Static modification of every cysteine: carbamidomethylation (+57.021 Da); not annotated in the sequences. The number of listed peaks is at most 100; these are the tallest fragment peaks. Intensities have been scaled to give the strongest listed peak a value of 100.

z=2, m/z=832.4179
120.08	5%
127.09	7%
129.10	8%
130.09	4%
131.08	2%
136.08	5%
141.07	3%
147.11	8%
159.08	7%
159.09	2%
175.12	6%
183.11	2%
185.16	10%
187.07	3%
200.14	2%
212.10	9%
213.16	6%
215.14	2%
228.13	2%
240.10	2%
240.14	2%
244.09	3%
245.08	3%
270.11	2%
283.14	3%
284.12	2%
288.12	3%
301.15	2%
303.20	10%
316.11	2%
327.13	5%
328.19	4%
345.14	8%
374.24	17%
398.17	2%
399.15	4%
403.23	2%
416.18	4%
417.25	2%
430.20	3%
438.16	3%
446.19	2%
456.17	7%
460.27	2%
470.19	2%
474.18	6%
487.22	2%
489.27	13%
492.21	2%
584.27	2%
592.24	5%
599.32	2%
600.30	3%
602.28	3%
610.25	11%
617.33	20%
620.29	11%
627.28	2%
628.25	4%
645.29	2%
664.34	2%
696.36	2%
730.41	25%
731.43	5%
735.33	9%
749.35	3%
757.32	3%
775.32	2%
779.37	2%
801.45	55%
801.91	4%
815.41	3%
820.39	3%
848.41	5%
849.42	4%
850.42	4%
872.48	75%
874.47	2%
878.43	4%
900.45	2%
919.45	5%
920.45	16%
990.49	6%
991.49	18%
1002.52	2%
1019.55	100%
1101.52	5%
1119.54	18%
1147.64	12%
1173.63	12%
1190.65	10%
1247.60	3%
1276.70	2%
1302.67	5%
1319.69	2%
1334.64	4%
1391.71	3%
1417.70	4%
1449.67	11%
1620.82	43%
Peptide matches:
1. GTADEK[+43.0058]FAALQDAGVK (confidence 90%)
Modifications: carbamylation on K6 | Theoretical neutral mass: 1662.8213 Da | Bond coverage: 12 of 15 | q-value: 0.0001 | Protein: Succinate--CoA ligase [ADP-forming] subunit alpha (sucD, Q51567) | Protein positions: 257-272 | Residues the ladder does not order: G1-T2, A3-D4, G14-V15
Annotation:
m/z 120.08: F immonium
m/z 129.10: y1-H2O
m/z 130.09: y1-NH3
m/z 131.08: a2
m/z 141.07: b2-H2O
m/z 147.11: y1
m/z 159.08: b2
m/z 187.07: internal AD
m/z 212.10: b3-H2O
m/z 228.13: internal AGV
m/z 244.09: internal QD
m/z 245.08: internal DE
m/z 270.11: internal TAD-H2O
m/z 283.14: internal EK[+43.0058]-H2O
m/z 288.12: internal TAD
m/z 301.15: internal EK[+43.0058]
m/z 303.20: y3
m/z 316.11: internal ADE
m/z 327.13: b4-H2O
m/z 345.14: b4
m/z 374.24: y4
m/z 398.17: internal DEK[+43.0058]-H2O
m/z 403.23: internal FAAL
m/z 416.18: internal DEK[+43.0058]
m/z 446.19: a5
m/z 456.17: b5-H2O
m/z 474.18: b5
m/z 487.22: internal ADEK[+43.0058]
m/z 489.27: y5
m/z 599.32: y6-H2O
m/z 600.30: y6-NH3
m/z 617.33: y6
m/z 628.25: b6-NH3
m/z 645.29: b6
m/z 730.41: y7
m/z 775.32: b7-NH3
m/z 801.45: y8
m/z 872.48: y9
m/z 1002.52: y10-NH3
m/z 1019.55: y10
m/z 1173.63: y11-NH3
m/z 1190.65: y11
m/z 1302.67: y12-NH3
m/z 1319.69: y12
m/z 1417.70: y13-NH3

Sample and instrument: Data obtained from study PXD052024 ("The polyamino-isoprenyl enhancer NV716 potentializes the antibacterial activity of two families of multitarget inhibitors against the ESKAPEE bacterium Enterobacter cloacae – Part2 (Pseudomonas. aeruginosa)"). Sample origin: Pseudomonas aeruginosa BWHPSA046. Conditions of this sample: strain: PAO1; material: total cell lysate; extract: streptavidin enrichment of desthiobiotin-clicked proteins. Digestion: trypsin. The spectra were recorded on Q Exactive Plus. Fragments with a clear isotope pattern were recalculated as singly charged ions.